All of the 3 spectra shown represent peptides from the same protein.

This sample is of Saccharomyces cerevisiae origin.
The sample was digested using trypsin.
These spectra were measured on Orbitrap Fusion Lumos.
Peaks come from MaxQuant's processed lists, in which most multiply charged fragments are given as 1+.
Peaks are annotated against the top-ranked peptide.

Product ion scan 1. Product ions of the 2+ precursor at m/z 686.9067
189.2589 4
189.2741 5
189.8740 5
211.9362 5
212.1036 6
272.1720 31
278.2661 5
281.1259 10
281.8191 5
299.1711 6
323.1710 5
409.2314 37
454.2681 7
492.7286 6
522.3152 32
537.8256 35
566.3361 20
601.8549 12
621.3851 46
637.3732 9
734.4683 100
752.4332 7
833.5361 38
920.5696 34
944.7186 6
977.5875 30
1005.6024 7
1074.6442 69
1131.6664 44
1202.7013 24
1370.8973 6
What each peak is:
y2 272.17
y3 409.23
y4 522.32
y5 621.39
y6 734.47
y7 833.54
y8 920.57
y9 977.59
y10 1074.64
y10 2+ 537.83
y11 1131.67
y11 2+ 566.34
y12 1202.70
y12 2+ 601.85
y13 2+ 637.37
b4 299.17
b9 752.43
internal GPG 212.10
internal PGSVL 454.27
Sequences that fit:
1) VAAGPGSVLVIHPR	high, 99%

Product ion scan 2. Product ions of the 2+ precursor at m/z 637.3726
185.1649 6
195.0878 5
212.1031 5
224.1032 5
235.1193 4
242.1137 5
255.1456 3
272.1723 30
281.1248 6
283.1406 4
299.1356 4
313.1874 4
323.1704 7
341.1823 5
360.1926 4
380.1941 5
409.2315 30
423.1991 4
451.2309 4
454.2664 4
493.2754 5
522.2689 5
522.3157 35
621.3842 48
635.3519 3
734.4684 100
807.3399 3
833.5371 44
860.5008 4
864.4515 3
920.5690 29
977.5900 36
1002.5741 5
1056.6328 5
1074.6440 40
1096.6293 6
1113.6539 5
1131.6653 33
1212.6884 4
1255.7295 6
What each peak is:
y2 272.17
y3 409.23
y4 522.32
y5 621.38
y6 734.47
y7 833.54
y8 920.57
y9 977.59
y10 1074.64
y11 1131.67
b11 1002.57
y2-NH3 255.15
y10-H2O 1056.63
y11-H2O 1113.65
b6-H2O 423.20
b7-H2O 522.27
b8-H2O 635.35
internal GPG 212.10
internal PGS-H2O 224.10
internal HP 235.12
internal PGS 242.11
internal AGPG 283.14
internal GPGS 299.14
internal PGSV 341.18
internal PGSVL 454.27
Sequences that fit:
1) AAGPGSVLVIHPR	high, 99%

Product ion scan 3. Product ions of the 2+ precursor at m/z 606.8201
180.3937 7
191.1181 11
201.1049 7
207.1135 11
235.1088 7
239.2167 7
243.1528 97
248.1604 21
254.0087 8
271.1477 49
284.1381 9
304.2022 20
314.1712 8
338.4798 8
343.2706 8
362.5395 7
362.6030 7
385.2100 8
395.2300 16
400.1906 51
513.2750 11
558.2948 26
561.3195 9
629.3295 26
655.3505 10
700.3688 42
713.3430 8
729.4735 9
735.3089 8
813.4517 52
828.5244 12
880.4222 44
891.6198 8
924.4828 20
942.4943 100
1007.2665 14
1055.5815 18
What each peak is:
y2 248.16
y3 395.23
y4 558.29
y5 629.33
y6 700.37
y7 813.45
y8 942.49
y9 1055.58
b2 271.15
b3 400.19
b4 513.28
b6 655.35
y8-H2O 924.48
a2 243.15
internal AY-CO 207.11
internal AY 235.11
internal ELA 314.17
internal ELAA 385.21
Sequences that fit:
1) [Delta:H(2)C(2)]-MLELAAYFTK	fairly high, 85%

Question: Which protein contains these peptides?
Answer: Coatomer subunit alpha (COP1, P53622).

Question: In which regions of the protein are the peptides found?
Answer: VAAGPGSVLVIHPR (461-474), AAGPGSVLVIHPR (462-474), MLELAAYFTK (1065-1074).

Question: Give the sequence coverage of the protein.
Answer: The coverage comes to 24 of 1201 residues, or 2%.